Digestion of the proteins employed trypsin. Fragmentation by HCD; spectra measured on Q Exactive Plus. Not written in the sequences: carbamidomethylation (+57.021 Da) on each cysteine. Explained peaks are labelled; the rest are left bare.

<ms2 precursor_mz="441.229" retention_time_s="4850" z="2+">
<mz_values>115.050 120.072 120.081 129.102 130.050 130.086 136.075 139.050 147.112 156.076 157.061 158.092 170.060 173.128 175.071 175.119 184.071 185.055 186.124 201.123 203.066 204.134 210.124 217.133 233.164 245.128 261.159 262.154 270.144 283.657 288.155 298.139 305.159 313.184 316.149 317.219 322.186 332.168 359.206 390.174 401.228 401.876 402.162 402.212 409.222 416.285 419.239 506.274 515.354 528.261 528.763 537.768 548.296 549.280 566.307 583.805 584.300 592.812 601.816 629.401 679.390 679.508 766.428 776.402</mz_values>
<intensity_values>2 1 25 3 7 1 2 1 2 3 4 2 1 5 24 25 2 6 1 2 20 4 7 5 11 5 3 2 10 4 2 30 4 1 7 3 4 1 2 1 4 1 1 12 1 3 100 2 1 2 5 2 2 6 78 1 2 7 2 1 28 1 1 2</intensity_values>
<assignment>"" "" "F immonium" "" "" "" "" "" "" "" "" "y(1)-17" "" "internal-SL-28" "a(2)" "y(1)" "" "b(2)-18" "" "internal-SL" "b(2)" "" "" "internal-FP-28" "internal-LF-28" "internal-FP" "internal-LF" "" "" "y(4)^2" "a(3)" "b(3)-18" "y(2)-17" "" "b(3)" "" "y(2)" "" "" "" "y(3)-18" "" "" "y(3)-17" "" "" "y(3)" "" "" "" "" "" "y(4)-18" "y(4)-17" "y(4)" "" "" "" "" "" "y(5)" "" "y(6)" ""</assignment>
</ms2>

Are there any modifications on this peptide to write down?
Negative.

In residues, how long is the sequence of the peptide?
7 residues long.

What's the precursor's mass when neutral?
Multiplying (m/z − 1.00728) by 2 gives a neutral mass of 880.443 Da.

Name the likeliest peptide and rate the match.
1. DSLFPFR | 0.99

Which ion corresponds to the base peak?
That peak, m/z 419.239, is y(3): the last 3 residues (PFR), charge 1+.

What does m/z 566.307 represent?
m/z 566.307 corresponds to y(4), i.e. the last 4 residues (FPFR), charge 1+.

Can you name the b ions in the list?
b2 and b3.